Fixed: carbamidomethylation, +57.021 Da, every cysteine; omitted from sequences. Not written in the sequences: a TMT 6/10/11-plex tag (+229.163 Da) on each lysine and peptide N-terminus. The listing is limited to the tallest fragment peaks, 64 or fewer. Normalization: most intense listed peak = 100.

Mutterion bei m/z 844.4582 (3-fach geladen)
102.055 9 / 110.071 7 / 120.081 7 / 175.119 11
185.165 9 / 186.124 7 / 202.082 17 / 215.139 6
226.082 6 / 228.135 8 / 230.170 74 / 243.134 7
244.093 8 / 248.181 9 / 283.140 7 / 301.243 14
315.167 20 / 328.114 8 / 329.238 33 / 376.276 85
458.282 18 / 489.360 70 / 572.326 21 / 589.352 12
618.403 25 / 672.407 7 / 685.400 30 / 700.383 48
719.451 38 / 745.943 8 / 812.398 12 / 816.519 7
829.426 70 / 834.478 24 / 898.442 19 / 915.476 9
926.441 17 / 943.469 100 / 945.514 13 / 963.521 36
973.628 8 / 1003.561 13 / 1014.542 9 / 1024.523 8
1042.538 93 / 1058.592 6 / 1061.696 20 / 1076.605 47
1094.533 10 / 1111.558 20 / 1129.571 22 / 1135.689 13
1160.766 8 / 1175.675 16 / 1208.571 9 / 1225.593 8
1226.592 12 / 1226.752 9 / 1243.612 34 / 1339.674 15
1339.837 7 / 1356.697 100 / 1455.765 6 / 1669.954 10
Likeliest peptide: VENQENVSNLVIEDTELK
Chance of being right: 0.99
Other contenders: n/a
Precursor error: -0.2 ppm; Intensity explained: 82%; Backbone bonds with an ion: 17 of 17; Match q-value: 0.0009; Protein match: Adenylyl cyclase-associated protein 1 (CAP1, Q01518); Measured neutral mass: 2530.353 Da
Peak annotations: y1 +K = 376.276, y2 +L = 489.360, y3 +E = 618.403, y4 +T = 719.451, y5 +D = 834.478, y6 +E = 963.521, y7 +I = 1076.605, y8 +V = 1175.675, b1 +V = 329.238, b2 +E = 458.282, b3 +N = 572.326, b4 +Q = 700.383, b5 +E = 829.426, b6 +N = 943.469, b7 +V = 1042.538, b8 +S = 1129.571, b9 +N = 1243.612, b10 +L = 1356.697, b11 +V = 1455.765, y6-H2O = 945.514, y7-H2O = 1058.592, b5-NH3 = 812.398, b6-NH3 = 926.441, b7-H2O = 1024.523, b8-H2O = 1111.558, b9-H2O = 1225.593, b9-NH3 = 1226.592, b10-NH3 = 1339.674, a1 = 301.243, a6 = 915.476, a7 = 1014.542, int. SN = 202.082, int. IE-CO = 215.139, int. EN-H2O = 226.082, int. NL = 228.135, int. IE = 243.134, int. EN = 244.093, int. SNL = 315.167, imm E = 102.055, whole tag = 230.170

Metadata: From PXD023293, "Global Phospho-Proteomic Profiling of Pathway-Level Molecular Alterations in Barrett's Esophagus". Sample origin: Homo sapiens. Recorded for this sample: material: esophageal biopsy; multiplexed: Barrett's esophagus, paired adjacent normal and non-Barrett's control biopsies. Digest: trypsin. Measured on Q Exactive HF-X. Where isotope peaks gave a fragment's charge, it was converted to its singly charged m/z.